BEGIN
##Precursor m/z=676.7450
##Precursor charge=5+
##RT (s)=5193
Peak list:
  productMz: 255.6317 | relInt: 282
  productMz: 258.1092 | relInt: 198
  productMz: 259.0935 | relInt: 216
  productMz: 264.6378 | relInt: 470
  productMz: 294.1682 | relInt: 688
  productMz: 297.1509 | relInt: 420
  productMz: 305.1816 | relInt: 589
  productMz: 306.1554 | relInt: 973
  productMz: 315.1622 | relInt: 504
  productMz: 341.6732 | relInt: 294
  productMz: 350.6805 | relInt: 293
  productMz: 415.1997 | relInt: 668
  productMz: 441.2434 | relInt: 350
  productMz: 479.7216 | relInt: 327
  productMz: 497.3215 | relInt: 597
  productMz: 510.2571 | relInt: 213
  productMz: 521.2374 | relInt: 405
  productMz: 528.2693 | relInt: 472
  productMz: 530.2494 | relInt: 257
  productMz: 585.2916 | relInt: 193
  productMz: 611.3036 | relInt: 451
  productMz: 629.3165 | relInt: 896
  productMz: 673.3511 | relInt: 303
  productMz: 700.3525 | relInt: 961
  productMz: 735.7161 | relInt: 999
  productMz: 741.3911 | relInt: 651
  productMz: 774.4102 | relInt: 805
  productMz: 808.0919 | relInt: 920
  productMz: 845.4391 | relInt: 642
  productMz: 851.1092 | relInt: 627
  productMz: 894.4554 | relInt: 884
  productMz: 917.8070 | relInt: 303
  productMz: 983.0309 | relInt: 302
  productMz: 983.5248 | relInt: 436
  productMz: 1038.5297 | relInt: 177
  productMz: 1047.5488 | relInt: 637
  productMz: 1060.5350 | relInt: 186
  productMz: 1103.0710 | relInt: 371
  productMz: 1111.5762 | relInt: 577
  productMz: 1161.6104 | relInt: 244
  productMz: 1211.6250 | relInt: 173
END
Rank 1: RHFSTAEETVQEEEKEIYRQLLQMVTGK, probability 90%
Modified residues: none | Chemical formula: C146H235N41O49S | Explained intensity: 77% | Bonds covered: 12 of 27 | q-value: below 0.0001 | Protein match: Sentrin-specific protease 1 (Senp1, P59110) | Taxon: Mus musculus | Precursor neutral mass: 3378.689 Da | Order taken from the database: R1-H2, E13-V25, T26-K28
Ion assignments:
  255.6317 b4-H2O^2
  258.1092 int QE
  259.0935 int EE
  264.6378 b4^2
  294.1682 b2
  305.1816 y3
  306.1554 b5-H2O^2
  315.1622 b5^2
  341.6732 b6-H2O^2
  350.6805 b6^2
  415.1997 b7^2
  441.2434 b3
  479.7216 b8^2
  510.2571 b4-H2O
  521.2374 b9-H2O^2
  528.2693 b4
  530.2494 b9^2
  611.3036 b5-H2O
  629.3165 b5
  700.3525 b6
  741.3911 y18^3
  774.4102 y19^3
  808.0919 y20^3
  851.1092 y21^3
  917.8070 y23^3
  983.0309 y16^2
  983.5248 y16^2 13C
  1047.5488 y17^2
  1103.0710 y18-NH3^2
  1111.5762 y18^2
  1211.6250 y20^2

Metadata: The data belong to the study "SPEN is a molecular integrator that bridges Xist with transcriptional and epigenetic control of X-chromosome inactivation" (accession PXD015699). This one is from Mus musculus. Sample details: material: nuclear extract; extract: GFP-trap immunoprecipitate. Peptides were produced with trypsin as the protease. The spectra come from Q Exactive HF-X, and fragmentation was by HCD.